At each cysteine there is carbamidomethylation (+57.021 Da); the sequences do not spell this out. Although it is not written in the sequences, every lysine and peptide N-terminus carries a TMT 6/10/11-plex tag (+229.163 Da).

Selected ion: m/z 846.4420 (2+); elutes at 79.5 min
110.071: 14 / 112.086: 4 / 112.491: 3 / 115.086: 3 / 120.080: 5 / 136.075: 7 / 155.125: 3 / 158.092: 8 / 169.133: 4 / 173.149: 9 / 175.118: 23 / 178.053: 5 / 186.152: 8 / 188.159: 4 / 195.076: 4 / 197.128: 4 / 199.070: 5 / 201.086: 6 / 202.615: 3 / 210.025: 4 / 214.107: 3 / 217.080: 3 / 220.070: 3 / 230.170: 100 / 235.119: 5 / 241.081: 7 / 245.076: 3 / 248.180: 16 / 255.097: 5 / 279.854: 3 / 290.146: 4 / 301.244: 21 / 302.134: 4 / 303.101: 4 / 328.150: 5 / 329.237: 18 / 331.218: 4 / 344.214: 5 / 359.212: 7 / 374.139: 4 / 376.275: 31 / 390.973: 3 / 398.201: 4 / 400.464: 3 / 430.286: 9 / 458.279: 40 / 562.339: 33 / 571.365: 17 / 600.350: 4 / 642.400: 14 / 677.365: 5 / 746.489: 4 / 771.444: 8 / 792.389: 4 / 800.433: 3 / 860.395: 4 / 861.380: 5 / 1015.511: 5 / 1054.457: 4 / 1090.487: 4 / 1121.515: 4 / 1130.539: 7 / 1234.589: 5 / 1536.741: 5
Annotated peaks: y(1) +K at 376.28, y(3) +GE at 562.34, y(4) +D at 677.37, y(5) +D at 792.39, y(8) +AEE at 1121.52, y(9) +L at 1234.59, b(1) +V at 329.24, b(2) +E at 458.28, b(3) +L at 571.37, b(4) +A at 642.40, b(5) +E at 771.44, b(7) +ED at 1015.51, b(8) +D at 1130.54, a(1) at 301.24, a(2) at 430.29, tag ion at 230.17
Suggested sequence: VELAEEDDGEK
Reliability: 0.99
Close rivals: none
PTMs: only the fixed ones | Elemental formula: C66[13C]8H120N14[15N]2O28 | Monoisotopic mass: 1690.8667 Da | Error: +1.6 ppm | Matched intensity: 56% | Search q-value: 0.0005 | Measured neutral mass: 1690.869 Da

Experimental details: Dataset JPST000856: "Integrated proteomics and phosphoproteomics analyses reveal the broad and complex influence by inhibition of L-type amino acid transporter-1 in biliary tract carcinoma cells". Material from Homo sapiens was analysed. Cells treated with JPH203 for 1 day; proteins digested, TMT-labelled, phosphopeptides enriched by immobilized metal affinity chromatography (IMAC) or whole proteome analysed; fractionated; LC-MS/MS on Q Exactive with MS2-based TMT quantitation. Recorded for this sample: strain: HuCCT1; material: biliary tract cancer cells; extract: whole proteome. Protein cleavage by trypsin. Instrument: Q Exactive.